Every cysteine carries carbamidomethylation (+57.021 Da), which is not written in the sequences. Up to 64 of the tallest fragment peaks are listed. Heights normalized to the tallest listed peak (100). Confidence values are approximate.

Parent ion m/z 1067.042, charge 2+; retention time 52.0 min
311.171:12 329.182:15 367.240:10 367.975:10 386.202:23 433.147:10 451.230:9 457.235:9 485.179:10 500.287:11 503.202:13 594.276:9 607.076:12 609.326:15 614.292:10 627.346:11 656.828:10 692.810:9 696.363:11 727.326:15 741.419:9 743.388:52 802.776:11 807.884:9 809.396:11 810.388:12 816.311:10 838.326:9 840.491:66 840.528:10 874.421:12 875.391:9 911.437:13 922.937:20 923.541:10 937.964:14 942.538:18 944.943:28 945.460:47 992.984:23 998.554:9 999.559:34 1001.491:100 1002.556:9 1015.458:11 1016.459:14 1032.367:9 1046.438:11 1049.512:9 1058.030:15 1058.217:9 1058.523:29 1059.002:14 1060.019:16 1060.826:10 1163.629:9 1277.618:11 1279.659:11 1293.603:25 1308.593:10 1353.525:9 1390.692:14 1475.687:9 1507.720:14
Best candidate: LLSAERAVTGYNDPETGNII
Certainty: 0.90
Mods: none; Chemical formula: C92H149N25O33; Bond coverage: 7 of 19; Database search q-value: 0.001; From protein: Desmoplakin (DSP, P15924); Residues: 2329-2348; Organism: Homo sapiens; Precursor neutral mass: 2132.069 Da; Peptide ends: one end was not made by the enzyme; Order not fixed by the main ion series: L1-E5, R6-A7, T9-G10, Y11-D13, P14-N18
Fragment annotation:
311.171 12 unassigned
329.182 15 internal AVTG
367.240 10 unassigned
367.975 10 unassigned
386.202 23 internal TGNI
433.147 10 unassigned
451.230 9 unassigned
457.235 9 unassigned
485.179 10 unassigned
500.287 11 unassigned
503.202 13 unassigned
594.276 9 unassigned
607.076 12 unassigned
609.326 15 unassigned
614.292 10 unassigned
627.346 11 unassigned
656.828 10 unassigned
692.810 9 unassigned
696.363 11 unassigned
727.326 15 unassigned
741.419 9 b7
743.388 52 y7
802.776 11 unassigned
807.884 9 unassigned
809.396 11 unassigned
810.388 12 y15^2
816.311 10 unassigned
838.326 9 unassigned
840.491 66 b8
840.528 10 unassigned
874.421 12 unassigned
875.391 9 unassigned
911.437 13 unassigned
922.937 20 unassigned
923.541 10 b9-H2O
937.964 14 unassigned
942.538 18 unassigned
944.943 28 b18^2
945.460 47 unassigned
992.984 23 b19-NH3^2
998.554 9 b10
999.559 34 unassigned
1001.491 100 b19^2
1002.556 9 unassigned
1015.458 11 unassigned
1016.459 14 unassigned
1032.367 9 unassigned
1046.438 11 unassigned
1049.512 9 unassigned
1058.030 15 p-H2O^2
1058.217 9 unassigned
1058.523 29 p-NH3^2
1059.002 14 unassigned
1060.019 16 unassigned
1060.826 10 unassigned
1163.629 9 unassigned
1277.618 11 unassigned
1279.659 11 unassigned
1293.603 25 y12
1308.593 10 unassigned
1353.525 9 unassigned
1390.692 14 b13
1475.687 9 unassigned
1507.720 14 unassigned

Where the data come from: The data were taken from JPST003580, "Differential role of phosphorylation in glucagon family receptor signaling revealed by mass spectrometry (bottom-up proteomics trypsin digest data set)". This sample is of Homo sapiens origin. The sample: strain: FreeStyle 293-F; material: cells; treatment: glucagon (1-29); dose: 1 µM; time: 10 min. Protease used: trypsin.